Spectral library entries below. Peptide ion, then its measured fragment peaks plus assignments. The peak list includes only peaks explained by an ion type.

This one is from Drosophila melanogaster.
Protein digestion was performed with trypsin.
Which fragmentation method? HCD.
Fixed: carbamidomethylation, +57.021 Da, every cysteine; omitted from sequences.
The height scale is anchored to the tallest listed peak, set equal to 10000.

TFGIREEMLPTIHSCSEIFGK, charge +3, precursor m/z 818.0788
110.072 7956 <imm(H)>
120.082 7477 <imm(F)>
129.103 6504 <y1-H2O>
130.087 2011 <y1-NH3>
147.114 4791 <y1>
186.124 1860 <y2-H2O>
204.135 6783 <y2>
221.130 1677 <a2>
351.204 4856 <y3>
532.747 1833 <y9++>
688.339 1203 <y12++>
840.395 2107 <y7>
927.428 8054 <y8>
964.464 2863 <b8>
1049.547 1633 <a9>
1051.505 1604 <b18++>
1077.545 10000 <b9>
1275.643 2203 <b11>
1278.623 1395 <y11>
1360.741 1466 <a12>
1388.735 3250 <b12>
1389.738 3911 <b12 iso1>
Est. probability: 0.99